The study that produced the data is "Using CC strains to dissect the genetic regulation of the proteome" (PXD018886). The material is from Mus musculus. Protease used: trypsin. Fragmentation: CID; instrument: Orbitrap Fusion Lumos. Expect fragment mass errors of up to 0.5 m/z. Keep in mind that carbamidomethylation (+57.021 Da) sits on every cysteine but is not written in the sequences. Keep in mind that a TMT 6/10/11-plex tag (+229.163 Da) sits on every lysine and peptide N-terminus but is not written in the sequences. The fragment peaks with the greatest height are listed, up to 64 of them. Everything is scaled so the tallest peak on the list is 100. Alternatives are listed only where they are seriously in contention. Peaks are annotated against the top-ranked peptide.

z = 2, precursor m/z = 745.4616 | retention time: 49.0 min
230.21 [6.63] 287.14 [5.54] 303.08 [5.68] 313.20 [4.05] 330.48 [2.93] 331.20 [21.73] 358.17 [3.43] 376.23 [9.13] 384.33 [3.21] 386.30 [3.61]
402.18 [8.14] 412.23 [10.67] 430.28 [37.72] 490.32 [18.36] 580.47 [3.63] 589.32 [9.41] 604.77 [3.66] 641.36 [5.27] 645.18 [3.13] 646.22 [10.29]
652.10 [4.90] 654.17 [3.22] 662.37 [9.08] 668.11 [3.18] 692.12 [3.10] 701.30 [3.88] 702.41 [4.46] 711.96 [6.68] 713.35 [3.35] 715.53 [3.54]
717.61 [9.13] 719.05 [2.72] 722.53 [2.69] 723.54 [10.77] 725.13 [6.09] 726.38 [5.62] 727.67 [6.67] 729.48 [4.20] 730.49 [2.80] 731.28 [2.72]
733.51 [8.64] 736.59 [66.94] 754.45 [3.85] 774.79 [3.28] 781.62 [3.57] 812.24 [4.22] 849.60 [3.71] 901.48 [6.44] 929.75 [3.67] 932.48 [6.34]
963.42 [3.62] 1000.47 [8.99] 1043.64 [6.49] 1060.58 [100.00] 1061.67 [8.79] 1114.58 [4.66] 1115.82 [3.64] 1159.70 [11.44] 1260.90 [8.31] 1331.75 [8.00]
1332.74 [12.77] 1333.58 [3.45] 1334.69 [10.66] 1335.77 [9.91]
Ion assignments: y1 376.23, y2 490.32, y3 589.32, y5 849.60, y7 1060.58, y8 1159.70, y8++ 580.47, b1 331.20, b2 430.28, b4 641.36, b5 754.45, b6 901.48, b7 1000.47, b8 1114.58, y1-H2O 358.17, y7-NH3 1043.64, b2-H2O 412.23, a2 402.18, parent-H2O++ 736.59, y7 isotope 1061.67
Rank 1: TVPNIFVNK (high, 99%)
Formula: C64[13C]8H118N14[15N]2O17; Calculated mass: 1488.9070 Da; Share of listed intensity explained: 59%; Backbone bonds with an ion: 7 of 8; Protein's organism: Mus musculus; Measured neutral mass: 1488.909 Da; Order not shown by the fragments: P3-N4